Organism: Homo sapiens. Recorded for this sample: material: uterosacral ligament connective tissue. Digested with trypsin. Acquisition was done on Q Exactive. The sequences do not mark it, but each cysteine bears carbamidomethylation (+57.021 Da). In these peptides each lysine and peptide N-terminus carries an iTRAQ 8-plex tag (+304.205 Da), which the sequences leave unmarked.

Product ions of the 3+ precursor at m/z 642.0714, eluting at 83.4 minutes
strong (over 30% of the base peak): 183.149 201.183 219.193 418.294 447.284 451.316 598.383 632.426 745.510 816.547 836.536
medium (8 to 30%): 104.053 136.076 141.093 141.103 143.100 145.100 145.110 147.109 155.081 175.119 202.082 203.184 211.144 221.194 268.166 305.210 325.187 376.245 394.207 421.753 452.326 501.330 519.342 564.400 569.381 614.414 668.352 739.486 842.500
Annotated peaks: 451.32 [y1 +K]; 598.38 [y2 +F]; 418.29 [b1 +L]; 519.34 [b2 +T]; 632.43 [b3 +L]; 745.51 [b4 +L]; 816.55 [b5 +A]; 501.33 [b2-18]; 614.41 [b3-18]; 325.19 [PLN internal]; 305.21 [cleaved tag]
Sequences that fit:
* LTLLAPLNSVFK | 99%
Precursor error: -4.9 ppm; Intensity explained: 43%; Taxon: Homo sapiens; Measured neutral mass: 1923.192 Da